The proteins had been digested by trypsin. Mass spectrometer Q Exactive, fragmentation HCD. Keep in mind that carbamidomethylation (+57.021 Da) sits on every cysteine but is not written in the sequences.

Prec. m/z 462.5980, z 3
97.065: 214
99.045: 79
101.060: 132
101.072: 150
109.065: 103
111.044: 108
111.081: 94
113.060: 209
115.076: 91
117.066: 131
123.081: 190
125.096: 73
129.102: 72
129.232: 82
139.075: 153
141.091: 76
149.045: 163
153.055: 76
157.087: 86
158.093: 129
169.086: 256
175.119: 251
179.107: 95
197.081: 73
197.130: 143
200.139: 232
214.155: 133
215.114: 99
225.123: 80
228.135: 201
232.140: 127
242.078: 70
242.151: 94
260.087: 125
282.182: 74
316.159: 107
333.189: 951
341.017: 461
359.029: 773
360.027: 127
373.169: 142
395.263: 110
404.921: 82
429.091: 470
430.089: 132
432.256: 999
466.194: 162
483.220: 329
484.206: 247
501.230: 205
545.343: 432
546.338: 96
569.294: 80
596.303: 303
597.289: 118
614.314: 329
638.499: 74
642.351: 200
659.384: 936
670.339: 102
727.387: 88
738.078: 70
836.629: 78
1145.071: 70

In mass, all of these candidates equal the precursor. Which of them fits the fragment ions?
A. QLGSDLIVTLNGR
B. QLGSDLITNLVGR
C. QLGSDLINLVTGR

QLGSDLINLVTGR (C).

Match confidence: confident, 99%
Marked peaks:
y4 432.256
y3 333.189
y6 659.384
y5 545.343
b5-H2O 483.220
b6 614.314
b6-H2O 596.303
y1 175.119
b5-NH3 484.206
int(IN-CO) 200.139
b5 501.230
int(IN) 228.135
y6-NH3 642.351
a1 101.072
int(LGSD) 373.169
a2 214.155
y1-NH3 158.093
y2 232.140
int(GSD) 260.087
b6-NH3 597.289
y3-NH3 316.159
y2-NH3 215.114
b2 242.151
b2-NH3 225.123
int(GSD-H2O) 242.078